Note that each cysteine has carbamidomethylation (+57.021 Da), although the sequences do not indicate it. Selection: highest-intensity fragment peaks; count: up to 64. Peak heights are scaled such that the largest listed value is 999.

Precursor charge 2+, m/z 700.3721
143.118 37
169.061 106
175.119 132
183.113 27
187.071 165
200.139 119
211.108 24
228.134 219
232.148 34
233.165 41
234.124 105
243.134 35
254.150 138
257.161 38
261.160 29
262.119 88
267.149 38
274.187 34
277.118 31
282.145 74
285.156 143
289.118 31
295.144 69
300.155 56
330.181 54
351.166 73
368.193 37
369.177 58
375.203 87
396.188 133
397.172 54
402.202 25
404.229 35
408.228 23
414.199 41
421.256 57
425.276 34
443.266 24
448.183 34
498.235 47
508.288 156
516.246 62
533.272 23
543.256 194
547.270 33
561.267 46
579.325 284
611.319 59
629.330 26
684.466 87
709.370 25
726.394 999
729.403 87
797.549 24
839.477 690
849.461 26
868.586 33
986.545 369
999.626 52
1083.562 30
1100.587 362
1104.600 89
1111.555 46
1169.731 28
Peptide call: EGINFIFASFVR (prob. 99%)
Elemental formula: C67H98N16O17
Calculated monoisotopic mass: 1398.7296 Da
Share of listed intensity explained: 77%
Precursor neutral mass: 1398.730 Da
Order taken from the database: E1-G2
Marked peaks: b2-H2O at 169.061; y1 at 175.119; b2 at 187.071; IN-CO internal at 200.139; IN internal at 228.134; FI-CO internal at 233.165; NF-CO internal at 234.124; y2-NH3 at 257.161; FI internal at 261.160; NF internal at 262.119; y2 at 274.187; b3-H2O at 282.145; GIN internal at 285.156; b3 at 300.155; INF internal at 375.203; b4-H2O at 396.188; b4-NH3 at 397.172; y3-NH3 at 404.229; FIF internal at 408.228; b4 at 414.199; y3 at 421.256; y4 at 508.288; a5 at 533.272; b5-H2O at 543.256; b5 at 561.267; y5 at 579.325; y6-NH3 at 709.370; y6 at 726.394; y7 at 839.477; y8 at 986.545; y9-NH3 at 1083.562; y9 at 1100.587

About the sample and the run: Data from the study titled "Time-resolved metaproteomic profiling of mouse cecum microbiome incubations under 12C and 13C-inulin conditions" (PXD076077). Peptides were generated by digestion with trypsin. Instrument: Orbitrap Fusion (fragmentation by HCD).